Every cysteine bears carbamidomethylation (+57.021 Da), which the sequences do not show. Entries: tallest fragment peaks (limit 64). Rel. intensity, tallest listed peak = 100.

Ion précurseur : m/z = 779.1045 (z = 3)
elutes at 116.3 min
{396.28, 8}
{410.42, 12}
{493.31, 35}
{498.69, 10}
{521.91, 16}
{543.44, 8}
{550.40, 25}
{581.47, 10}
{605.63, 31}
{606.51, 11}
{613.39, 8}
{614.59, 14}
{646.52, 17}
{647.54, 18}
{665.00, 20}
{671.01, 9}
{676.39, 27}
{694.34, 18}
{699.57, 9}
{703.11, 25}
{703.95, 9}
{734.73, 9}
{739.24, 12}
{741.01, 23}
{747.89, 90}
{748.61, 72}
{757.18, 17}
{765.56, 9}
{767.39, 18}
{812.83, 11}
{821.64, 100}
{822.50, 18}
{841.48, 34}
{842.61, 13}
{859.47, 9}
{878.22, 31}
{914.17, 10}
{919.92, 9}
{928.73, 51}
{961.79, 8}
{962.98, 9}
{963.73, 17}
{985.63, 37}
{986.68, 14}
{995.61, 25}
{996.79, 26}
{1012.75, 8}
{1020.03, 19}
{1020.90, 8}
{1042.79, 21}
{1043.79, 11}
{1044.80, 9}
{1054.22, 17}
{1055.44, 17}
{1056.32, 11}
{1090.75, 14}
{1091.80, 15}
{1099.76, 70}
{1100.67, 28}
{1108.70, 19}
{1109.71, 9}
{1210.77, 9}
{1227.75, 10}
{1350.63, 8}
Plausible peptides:
1. DIDK(+8.01)TIFPGIQGGPLEHVIAAK(+8.01): 99%
PTMs: a heavy SILAC label on K4 and a heavy SILAC label on K22
Calculated mass: 2334.2918 Da
Error: -0.1 ppm
Matched intensity: 65%
Protein: Serine hydroxymethyltransferase (glyA, A6QIV7)
Neutral mass: 2334.292 Da
Order not fixed by the main ion series: D1-I2, P14-E16, A20-K22
Marked peaks: 410.42: y4, 493.31: y9^2 or y15-H2O^3, 521.91: y10^2, 550.40: y11^2, 581.47: b5, 605.63: y12-H2O^2, 614.59: y12^2, 646.52: y6, 647.54: b12^2, 671.01: y13^2, 699.57: y14^2, 747.89: y15^2, 821.64: y16^2, 841.48: b7, 842.61: b7 isotope, 878.22: y17^2, 914.17: b17^2, 928.73: y18^2, 963.73: b18^2, 985.63: y9, 986.68: y9 isotope, 995.61: b9, 996.79: y19^2, 1020.03: b19^2, 1042.79: y10, 1043.79: y10 isotope, 1054.22: y20^2, 1099.76: y11, 1100.67: y11 isotope, 1108.70: b10, 1109.71: b10 isotope, 1210.77: y12-NH3, 1227.75: y12

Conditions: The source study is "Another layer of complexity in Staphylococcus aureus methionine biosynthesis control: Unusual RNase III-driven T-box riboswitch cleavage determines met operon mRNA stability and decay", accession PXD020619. Sample source (organism): Staphylococcus aureus subsp. aureus str. Newman. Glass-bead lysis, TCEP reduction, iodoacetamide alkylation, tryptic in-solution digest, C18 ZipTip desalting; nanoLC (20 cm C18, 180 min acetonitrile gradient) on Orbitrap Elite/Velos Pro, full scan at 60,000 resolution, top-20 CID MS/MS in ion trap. The peptides come from proteins digested with trypsin. Ions fragmented via CID. The fragment scans are low resolution (about ±0.5 m/z).